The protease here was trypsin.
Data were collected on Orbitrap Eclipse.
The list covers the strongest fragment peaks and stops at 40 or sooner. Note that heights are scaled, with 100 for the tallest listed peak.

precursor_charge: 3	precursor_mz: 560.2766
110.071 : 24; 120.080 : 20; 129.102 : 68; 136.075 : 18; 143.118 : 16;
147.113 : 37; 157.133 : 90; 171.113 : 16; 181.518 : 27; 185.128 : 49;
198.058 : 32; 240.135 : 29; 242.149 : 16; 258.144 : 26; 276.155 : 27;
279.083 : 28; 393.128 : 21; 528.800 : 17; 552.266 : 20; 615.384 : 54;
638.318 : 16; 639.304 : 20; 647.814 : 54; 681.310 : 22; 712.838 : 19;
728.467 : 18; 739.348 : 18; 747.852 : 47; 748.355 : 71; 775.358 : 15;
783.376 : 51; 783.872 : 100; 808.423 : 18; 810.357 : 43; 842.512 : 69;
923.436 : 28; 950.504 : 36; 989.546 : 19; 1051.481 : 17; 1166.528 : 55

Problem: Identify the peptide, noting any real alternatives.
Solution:
- LAAEKDQLEEFEEK 99%

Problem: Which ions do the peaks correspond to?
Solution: 147.113 = y1; 276.155 = y2; 552.266 = y4; 681.310 = y5; 810.357 = y6; 923.436 = y7; 1166.528 = y9; 647.814 = y10++; 747.852 = y12++; 783.376 = y13++; 185.128 = b2; 129.102 = y1-H2O; 258.144 = y2-H2O; 639.304 = y10-NH3++; 157.133 = a2; 242.149 = QL internal; 120.080 = F immonium; 748.355 = y12++ isotope
Likely also present: MM[Oxidation]NLGAQLVK/2 at m/z 560.80, with 279.083 = b2; 393.128 = b3; 615.384 = y6; 728.467 = y7; 842.512 = y8; 989.546 = y9